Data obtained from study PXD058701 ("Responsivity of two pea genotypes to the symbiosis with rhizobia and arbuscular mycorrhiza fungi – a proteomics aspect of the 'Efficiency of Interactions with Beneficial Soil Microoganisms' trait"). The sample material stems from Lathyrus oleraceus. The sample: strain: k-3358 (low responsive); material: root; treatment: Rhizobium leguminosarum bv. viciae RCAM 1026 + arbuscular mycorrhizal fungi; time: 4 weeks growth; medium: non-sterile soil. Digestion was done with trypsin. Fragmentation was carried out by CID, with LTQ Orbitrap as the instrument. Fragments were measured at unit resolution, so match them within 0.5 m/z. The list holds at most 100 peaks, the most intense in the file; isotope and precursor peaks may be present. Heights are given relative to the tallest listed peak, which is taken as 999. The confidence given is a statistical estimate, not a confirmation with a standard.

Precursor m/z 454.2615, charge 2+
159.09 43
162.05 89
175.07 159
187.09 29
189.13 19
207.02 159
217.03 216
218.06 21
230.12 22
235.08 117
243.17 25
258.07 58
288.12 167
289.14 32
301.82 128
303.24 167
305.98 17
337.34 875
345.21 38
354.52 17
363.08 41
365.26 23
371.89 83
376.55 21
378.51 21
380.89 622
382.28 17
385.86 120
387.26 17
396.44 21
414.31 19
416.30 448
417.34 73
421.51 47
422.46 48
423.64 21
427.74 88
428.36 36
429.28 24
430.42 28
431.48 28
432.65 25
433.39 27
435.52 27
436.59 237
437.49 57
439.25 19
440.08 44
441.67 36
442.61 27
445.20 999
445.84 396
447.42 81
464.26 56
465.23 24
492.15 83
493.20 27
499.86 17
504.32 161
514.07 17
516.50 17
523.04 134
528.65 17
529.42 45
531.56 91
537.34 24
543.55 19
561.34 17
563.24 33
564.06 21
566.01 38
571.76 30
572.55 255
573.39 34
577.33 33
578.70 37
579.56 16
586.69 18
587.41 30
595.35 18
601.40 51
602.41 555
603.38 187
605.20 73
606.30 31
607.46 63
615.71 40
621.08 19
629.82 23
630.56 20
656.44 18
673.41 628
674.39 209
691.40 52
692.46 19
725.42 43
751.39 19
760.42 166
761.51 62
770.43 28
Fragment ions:
445.20	p-H2O²⁺
337.34	y5²⁺
673.41	y5
380.89	y6²⁺
602.41	y4
416.30	y3
217.03	b2-H2O
674.39	y5+i
603.38	y4+i
288.12	b3-H2O
303.24	y2
760.42	y6
175.07	y1
207.02	a2
301.82	y4²⁺
235.08	b2
492.15	b4
371.89	y6-H2O²⁺
417.34	y3+i
761.51	y6+i
159.09	imm W
493.20	b4+i
Leading candidate: FSAWIKR
How sure: very strong
Alternative assignments: none
PTMs: none | Share of listed intensity explained: 63% | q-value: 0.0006 | Protein match: Glutathione S-transferase (KIW84_021437, A0A9D5B9B4) | Residues: 184-190 | Protein's organism: Pisum sativum | Residues the ladder does not order: none